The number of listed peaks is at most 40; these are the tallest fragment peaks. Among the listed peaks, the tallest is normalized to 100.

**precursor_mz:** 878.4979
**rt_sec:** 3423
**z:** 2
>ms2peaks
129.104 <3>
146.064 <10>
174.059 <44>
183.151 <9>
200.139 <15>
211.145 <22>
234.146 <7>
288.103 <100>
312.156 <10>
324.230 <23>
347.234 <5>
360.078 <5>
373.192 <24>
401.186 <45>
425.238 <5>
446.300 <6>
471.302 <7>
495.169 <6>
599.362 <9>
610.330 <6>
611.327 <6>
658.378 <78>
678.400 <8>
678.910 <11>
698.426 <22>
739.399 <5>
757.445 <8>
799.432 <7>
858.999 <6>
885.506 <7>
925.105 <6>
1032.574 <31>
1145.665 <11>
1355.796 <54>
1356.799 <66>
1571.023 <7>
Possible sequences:
1. [Acetyl]-MNLPILFQVPDVLSK, probability 99%
Elemental formula: C82H134N18O22S | Explained intensity: 88% | Protein: Uncharacterized protein C1orf105 (C1orf105, O95561) | Position in protein: 52-66 | Protein's organism: Homo sapiens | Measured neutral mass: 1754.981 Da | Order taken from the database: P4-I5, P10-D11, S14-K15
Fragment annotation: y1-H2O at 129.104, a1 at 146.064, b1 at 174.059, LP-CO internal at 183.151, LP internal at 211.145, y2 at 234.146, b2 at 288.103, VPD internal at 312.156, LPI internal at 324.230, y3 at 347.234, a3 at 373.192, b3 at 401.186, PDVL internal at 425.238, y4 at 446.300, PILF internal at 471.302, b5 at 611.327, y6 at 658.378, y12(2+) at 678.400, PILFQV internal at 698.426, y7 at 757.445, y8 at 885.506, y9 at 1032.574, y10 at 1145.665, y12 at 1355.796, y12 M+1 at 1356.799

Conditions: Origin (species): Homo sapiens. MS/MS fragmentation: HCD.